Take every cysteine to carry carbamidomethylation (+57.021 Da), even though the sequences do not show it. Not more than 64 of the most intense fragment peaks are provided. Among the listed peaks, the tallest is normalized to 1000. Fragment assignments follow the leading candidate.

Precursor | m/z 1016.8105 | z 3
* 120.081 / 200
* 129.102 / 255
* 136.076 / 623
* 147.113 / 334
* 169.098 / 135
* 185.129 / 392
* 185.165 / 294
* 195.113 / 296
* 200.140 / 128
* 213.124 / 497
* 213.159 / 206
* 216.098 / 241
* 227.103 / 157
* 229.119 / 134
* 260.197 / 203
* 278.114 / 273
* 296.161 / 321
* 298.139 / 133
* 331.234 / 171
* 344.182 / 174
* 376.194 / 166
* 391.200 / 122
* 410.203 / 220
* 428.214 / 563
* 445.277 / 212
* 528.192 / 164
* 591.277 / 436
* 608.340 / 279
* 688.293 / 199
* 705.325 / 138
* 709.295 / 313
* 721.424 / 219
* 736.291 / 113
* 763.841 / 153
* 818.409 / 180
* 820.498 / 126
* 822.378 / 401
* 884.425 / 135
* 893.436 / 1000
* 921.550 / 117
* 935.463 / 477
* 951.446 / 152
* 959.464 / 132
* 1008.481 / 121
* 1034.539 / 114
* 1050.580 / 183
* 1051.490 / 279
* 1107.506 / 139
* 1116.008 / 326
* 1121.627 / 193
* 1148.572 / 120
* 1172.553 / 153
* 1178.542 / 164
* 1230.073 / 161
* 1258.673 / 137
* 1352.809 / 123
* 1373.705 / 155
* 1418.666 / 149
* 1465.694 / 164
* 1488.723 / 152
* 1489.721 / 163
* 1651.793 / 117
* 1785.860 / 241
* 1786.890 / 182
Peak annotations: 147.113 is y1, 260.197 is y2, 331.234 is y3, 445.277 is y4, 608.340 is y5, 721.424 is y6, 820.498 is y7, 921.550 is y8, 1050.580 is y9, 1121.627 is y10, 1258.673 is y11, 1373.705 is y12, 1488.723 is y13, 1785.860 is y16, 893.436 is y16²⁺, 1051.490 is y19²⁺, 1116.008 is y20²⁺, 1172.553 is y21²⁺, 213.124 is b2, 428.214 is b4, 591.277 is b5, 705.325 is b6, 818.409 is b7, 129.102 is y1-H2O, 884.425 is y16-H2O²⁺, 1107.506 is y20-NH3²⁺, 195.113 is b2-H2O, 296.161 is b3-H2O, 410.203 is b4-H2O, 688.293 is b6-NH3, 185.129 is a2, 169.098 is int PA, 185.165 is int VL-CO, 213.159 is int VL, 216.098 is int TN, 278.114 is int NY, 298.139 is int PAE, 391.200 is int YNI, 528.192 is int PAEDD, 136.076 is imm(Y), 1489.721 is y13 13C
Plausible peptides: {"(+26.02)-VSTNYNIESNDPAEDDHAETVLYNALK": 0.90}
Mass error: +3.3 ppm
Intensity explained: 72%
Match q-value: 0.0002
Order not shown by the fragments: V1-S2, T3-N4, S9-D11, P12-E14

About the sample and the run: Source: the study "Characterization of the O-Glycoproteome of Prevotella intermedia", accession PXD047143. The sample comes from Prevotella intermedia ATCC 25611 = DSM 20706. Conditions of this sample: strain: ATCC 25611. Peptides were generated by digestion with trypsin. The mass spectrometer used for acquisition was Orbitrap Fusion Lumos.